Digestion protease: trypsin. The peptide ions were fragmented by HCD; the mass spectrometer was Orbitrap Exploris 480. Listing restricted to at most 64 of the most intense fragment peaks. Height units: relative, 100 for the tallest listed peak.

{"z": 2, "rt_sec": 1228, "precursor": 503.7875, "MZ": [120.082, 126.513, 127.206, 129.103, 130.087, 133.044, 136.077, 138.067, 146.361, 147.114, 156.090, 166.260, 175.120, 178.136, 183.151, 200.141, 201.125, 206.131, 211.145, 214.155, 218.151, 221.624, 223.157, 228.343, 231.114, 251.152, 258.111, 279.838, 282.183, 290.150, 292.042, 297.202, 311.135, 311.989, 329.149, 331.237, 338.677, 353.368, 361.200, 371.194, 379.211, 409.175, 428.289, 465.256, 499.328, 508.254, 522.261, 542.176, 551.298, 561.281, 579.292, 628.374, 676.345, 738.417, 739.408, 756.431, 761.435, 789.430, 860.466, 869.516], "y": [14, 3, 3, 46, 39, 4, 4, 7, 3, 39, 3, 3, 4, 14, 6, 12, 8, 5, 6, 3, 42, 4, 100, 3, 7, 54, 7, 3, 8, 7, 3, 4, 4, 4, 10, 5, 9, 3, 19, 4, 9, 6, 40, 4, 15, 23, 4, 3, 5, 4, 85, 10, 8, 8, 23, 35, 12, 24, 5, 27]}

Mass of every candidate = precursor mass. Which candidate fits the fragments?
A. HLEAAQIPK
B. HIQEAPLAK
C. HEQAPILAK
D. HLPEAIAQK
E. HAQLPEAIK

Answer: B, HIQEAPLAK. For the b and y ions, the match counts are 6 for A, 17 for B, 8 for C, 5 for D and 6 for E.

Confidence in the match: firm
Fragment assignments: y1 147.114, y2 218.151, y3 331.237, y4 428.289, y5 499.328, y6 628.374, y7 756.431, y8 869.516, b2 251.152, b3 379.211, b4 508.254, b5 579.292, b5 2+ 290.150, b6 676.345, b6 2+ 338.677, b7 789.430, b8 860.466, y1-H2O 129.103, y1-NH3 130.087, y2-H2O 200.141, y2-NH3 201.125, y7-H2O 738.417, y7-NH3 739.408, b3-H2O 361.200, b5-H2O 561.281, a2 223.157, a5 551.298, a7 761.435, int. PL-CO 183.151, int. PL 211.145, int. QE 258.111, int. APL 282.183, int. QEA-H2O 311.135, int. QEA 329.149, int. IQE 371.194